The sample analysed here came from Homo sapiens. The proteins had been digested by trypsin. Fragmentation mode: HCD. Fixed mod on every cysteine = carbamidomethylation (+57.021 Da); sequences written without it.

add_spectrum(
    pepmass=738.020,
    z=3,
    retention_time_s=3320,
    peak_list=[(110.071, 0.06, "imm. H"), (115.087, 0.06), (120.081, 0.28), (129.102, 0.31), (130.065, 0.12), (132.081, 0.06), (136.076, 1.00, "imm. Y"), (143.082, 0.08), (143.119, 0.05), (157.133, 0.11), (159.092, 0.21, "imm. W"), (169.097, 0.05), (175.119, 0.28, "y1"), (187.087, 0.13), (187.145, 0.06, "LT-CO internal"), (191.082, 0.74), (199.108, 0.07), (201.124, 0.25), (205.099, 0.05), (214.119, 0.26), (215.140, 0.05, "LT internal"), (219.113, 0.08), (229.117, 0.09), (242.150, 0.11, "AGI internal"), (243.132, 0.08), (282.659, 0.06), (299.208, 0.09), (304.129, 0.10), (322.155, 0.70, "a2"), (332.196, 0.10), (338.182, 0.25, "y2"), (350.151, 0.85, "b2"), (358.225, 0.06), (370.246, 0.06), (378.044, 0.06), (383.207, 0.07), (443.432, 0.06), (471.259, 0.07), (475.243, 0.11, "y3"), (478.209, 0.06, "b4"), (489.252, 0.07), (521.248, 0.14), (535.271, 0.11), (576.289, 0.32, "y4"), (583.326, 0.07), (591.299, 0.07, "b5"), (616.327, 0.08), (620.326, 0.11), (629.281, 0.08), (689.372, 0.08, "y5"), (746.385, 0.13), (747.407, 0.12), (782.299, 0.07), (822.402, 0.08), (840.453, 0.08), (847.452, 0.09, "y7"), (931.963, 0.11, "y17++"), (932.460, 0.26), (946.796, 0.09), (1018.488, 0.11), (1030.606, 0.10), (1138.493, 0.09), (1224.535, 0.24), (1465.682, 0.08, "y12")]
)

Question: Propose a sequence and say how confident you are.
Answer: YWAGIGVLQ[Deamidated]SCESALTHYR, almost certain

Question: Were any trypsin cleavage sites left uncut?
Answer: No, none.

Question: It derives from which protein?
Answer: Protein sel-1 homolog 1 (SEL1L, Q9UBV2), residues 301 to 319.

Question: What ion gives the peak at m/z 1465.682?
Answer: At m/z 1465.682 the ion is y12, which denotes the last 12 residues (LQSCESALTHYR), charge 1+.

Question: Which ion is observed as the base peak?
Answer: m/z 136.076 is labelled imm. Y, which refers to the immonium ion of tyrosine.